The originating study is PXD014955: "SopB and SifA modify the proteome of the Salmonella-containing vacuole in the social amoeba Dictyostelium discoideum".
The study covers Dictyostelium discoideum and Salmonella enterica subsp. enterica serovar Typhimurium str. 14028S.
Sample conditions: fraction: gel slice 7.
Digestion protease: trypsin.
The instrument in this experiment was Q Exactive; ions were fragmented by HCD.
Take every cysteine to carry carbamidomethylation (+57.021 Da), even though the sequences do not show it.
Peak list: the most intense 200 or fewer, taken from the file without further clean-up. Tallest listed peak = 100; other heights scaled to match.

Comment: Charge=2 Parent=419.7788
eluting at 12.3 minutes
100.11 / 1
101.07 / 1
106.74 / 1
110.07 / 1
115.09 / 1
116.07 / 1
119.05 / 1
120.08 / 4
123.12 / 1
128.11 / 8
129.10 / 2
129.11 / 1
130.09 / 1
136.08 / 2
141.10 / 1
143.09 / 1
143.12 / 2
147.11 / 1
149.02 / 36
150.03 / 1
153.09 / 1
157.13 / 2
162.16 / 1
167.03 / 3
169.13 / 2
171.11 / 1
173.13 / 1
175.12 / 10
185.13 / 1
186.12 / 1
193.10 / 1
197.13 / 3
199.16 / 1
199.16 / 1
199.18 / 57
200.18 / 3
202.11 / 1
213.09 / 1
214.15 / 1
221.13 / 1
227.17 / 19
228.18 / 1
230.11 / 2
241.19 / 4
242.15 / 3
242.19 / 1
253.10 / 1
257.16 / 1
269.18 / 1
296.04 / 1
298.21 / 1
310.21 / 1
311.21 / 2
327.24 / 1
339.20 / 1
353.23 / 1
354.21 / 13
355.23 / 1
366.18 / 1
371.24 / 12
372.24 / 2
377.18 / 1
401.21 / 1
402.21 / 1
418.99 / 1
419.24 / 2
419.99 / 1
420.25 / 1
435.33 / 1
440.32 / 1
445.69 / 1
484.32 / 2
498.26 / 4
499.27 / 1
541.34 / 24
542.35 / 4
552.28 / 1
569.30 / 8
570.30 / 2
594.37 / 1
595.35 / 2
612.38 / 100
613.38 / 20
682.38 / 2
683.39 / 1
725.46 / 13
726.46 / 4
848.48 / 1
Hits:
#1 LLAGLPVR | very strong, 99%
Modified residues: none
Mass error: -0.7 ppm
Explained intensity: 74%
Cleavages seen: 6 of 7
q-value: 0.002
Protein match: Small ribosomal subunit protein uS3 (rps3, P90526)
Protein positions: 112-119
Protein's organism: Dictyostelium discoideum
Residues whose order the peaks leave open: P6-V7
Assignments:
* 143.12 = int GL-CO
* 157.13 = int LA-CO
* 169.13 = int PV-CO
* 171.11 = int GL
* 175.12 = y1
* 185.13 = int LA
* 197.13 = int PV
* 199.18 = a2
* 200.18 = a2 isotope
* 227.17 = b2
* 228.18 = b2 isotope
* 242.15 = int LAG
* 257.16 = y2-NH3
* 298.21 = b3
* 310.21 = int LPV
* 327.24 = a4
* 339.20 = int AGLP
* 353.23 = y3-H2O
* 354.21 = y3-NH3
* 355.23 = b4
* 371.24 = y3
* 372.24 = y3 isotope
* 484.32 = y4
* 541.34 = y5
* 542.35 = y5 isotope
* 595.35 = y6-NH3
* 612.38 = y6
* 613.38 = y6 isotope
* 725.46 = y7
* 726.46 = y7 isotope